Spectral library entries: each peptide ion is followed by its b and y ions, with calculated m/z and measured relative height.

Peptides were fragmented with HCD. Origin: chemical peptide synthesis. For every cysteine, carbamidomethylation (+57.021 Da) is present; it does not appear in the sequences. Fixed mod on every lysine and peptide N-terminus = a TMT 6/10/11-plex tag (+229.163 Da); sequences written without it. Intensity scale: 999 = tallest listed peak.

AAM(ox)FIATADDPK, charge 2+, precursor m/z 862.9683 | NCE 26
301.207 / 30 "b1"
372.244 / 30 "b2"
376.276 / 10 "y1"
473.328 / 999 "y2"
519.280 / 20 "b3"
588.355 / 90 "y3"
666.348 / 20 "b4"
703.382 / 20 "y4"
774.419 / 20 "y5"
779.432 / 40 "b5"
850.469 / 20 "b6"
875.467 / 20 "y6"
946.504 / 40 "y7"
951.517 / 10 "b7"
1059.588 / 10 "y8"
1137.581 / 30 "b9"
1252.608 / 170 "b10"

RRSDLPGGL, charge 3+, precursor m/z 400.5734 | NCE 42
132.102 / 350 "y1"
189.123 / 100 "y2"
271.690 / 130 "b2^2+"
315.206 / 80 "b3^2+"
343.198 / 50 "y4"
372.719 / 999 "b4^2+"
386.271 / 30 "b1"
429.261 / 50 "b5^2+"
477.788 / 40 "b6^2+"
506.298 / 50 "b7^2+"

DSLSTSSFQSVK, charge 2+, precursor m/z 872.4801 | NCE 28
345.197 / 529 "b1"
376.276 / 999 "y1"
432.229 / 250 "b2"
475.344 / 240 "y2"
545.313 / 430 "b3"
562.376 / 370 "y3"
632.345 / 270 "b4"
690.435 / 140 "y4"
733.393 / 200 "b5"
820.425 / 150 "b6"
837.503 / 170 "y5"
907.457 / 160 "b7"
924.535 / 170 "y6"
1011.567 / 170 "y7"
1054.525 / 110 "b8"
1112.615 / 140 "y8"
1182.584 / 180 "b9"
1199.647 / 270 "y9"
1312.731 / 60 "y10"
1368.684 / 100 "b11"
1399.763 / 130 "y11"

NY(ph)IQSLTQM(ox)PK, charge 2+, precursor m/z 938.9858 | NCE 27
344.213 / 110 "b1"
376.276 / 330 "y1"
473.328 / 999 "y2"
587.243 / 130 "b2"
620.364 / 240 "y3"
700.327 / 240 "b3"
748.422 / 100 "y4"
828.385 / 240 "b4"
849.470 / 250 "y5"
915.417 / 80 "b5"
962.554 / 80 "y6"
1028.502 / 200 "b6"
1049.586 / 130 "y7"
1177.645 / 170 "y8"
1257.608 / 190 "b8"
1404.643 / 320 "b9"